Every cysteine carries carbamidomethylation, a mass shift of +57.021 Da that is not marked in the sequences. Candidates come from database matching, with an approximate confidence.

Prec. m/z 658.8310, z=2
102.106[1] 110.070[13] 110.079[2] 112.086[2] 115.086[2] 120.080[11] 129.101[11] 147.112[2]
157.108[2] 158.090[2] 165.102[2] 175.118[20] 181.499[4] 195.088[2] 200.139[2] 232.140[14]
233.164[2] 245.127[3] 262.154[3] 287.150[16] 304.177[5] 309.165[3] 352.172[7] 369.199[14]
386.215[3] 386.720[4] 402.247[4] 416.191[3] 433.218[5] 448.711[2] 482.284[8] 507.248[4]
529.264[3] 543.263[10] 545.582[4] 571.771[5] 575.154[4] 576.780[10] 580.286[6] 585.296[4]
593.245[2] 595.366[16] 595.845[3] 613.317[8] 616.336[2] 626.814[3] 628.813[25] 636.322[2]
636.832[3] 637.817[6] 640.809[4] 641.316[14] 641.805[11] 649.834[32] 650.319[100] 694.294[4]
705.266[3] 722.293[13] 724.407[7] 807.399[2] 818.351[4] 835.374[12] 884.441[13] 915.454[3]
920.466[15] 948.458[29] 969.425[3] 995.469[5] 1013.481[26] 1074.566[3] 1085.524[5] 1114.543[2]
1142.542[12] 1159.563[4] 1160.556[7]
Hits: {"FRECELIHGR": "99%"}
Modified residues: only the fixed ones | Matched intensity: 68% | Bonds covered: 9 of 9 | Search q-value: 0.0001 | Observed mass: 1315.647 Da
Fragment assignments:
mz,ion
175.118,y1+
232.140,y2+
369.199,y3+
482.284,y4+
595.366,y5+
724.407,y6+
884.441,y7+
1013.481,y8+
507.248,y8++
585.296,y9++
304.177,b2+
433.218,b3+
593.245,b4+
722.293,b5+
835.374,b6+
948.458,b7+
1085.524,b8+
543.263,b8++
1142.542,b9+
571.771,b9++
157.108,y1-H2O+
158.090,y1-NH3+
352.172,y3-NH3+
995.469,y8-H2O+
576.780,y9-NH3++
287.150,b2-NH3+
416.191,b3-NH3+
705.266,b5-NH3+
818.351,b6-NH3+
694.294,a5+
920.466,a7+
1114.543,a9+
650.319,precursor-NH3++
195.088,int. HG
110.070,imm. H
112.086,imm. R-NH3
120.080,imm. F

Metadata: Sample from Lathyrus oleraceus. The sample: material: chloroplast membrane fraction; extract: sucrose gradient membrane fraction, in-gel tryptic digest. Peptides were produced with trypsin as the protease. Instrument | Orbitrap Eclipse.